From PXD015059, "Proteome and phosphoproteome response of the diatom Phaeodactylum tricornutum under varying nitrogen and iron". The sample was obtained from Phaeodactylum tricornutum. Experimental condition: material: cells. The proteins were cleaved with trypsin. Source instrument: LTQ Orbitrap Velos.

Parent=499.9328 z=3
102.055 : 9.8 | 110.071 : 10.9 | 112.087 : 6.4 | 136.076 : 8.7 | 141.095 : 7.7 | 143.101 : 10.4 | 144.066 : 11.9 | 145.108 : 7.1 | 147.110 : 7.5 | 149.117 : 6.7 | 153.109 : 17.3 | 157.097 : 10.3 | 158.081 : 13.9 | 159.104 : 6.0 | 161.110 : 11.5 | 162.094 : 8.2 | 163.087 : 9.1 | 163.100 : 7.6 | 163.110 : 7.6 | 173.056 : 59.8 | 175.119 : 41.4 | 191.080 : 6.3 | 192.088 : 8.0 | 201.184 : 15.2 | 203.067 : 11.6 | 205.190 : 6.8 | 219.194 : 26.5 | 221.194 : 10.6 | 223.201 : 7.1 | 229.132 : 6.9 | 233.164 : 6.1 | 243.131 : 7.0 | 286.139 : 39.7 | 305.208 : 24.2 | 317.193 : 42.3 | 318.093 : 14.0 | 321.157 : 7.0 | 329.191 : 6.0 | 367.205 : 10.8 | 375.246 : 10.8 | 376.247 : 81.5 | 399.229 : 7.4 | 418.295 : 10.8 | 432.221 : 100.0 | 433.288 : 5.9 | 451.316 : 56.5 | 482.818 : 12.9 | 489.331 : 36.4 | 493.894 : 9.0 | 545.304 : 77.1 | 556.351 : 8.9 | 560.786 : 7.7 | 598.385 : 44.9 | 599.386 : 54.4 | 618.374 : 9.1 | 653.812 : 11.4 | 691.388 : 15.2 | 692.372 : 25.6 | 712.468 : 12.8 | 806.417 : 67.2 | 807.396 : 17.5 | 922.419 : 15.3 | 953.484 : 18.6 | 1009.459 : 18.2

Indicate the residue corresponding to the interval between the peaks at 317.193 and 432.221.
The peaks are 115.028 apart, matching aspartate (D) with residue mass 115.027.

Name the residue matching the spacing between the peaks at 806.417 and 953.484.
A gap of 147.067 fits phenylalanine (F), residue mass 147.068.

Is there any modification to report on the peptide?
Yes, the peptide is modified: an iTRAQ 8-plex tag on the N-terminus.

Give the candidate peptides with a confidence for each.
- [+304.2054]-ALSDDFLDAAR (almost certain, 99%)

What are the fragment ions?
112.087 [imm. R-NH3], 175.119 [y1], 203.067 [internal SD], 229.132 [y2-NH3], 317.193 [y3], 318.093 [internal SDD], 376.247 [b1], 432.221 [y4], 489.331 [b2], 545.304 [y5], 691.388 [b4], 692.372 [y6], 806.417 [b5], 807.396 [y7], 922.419 [y8], 953.484 [b6], 1009.459 [y9]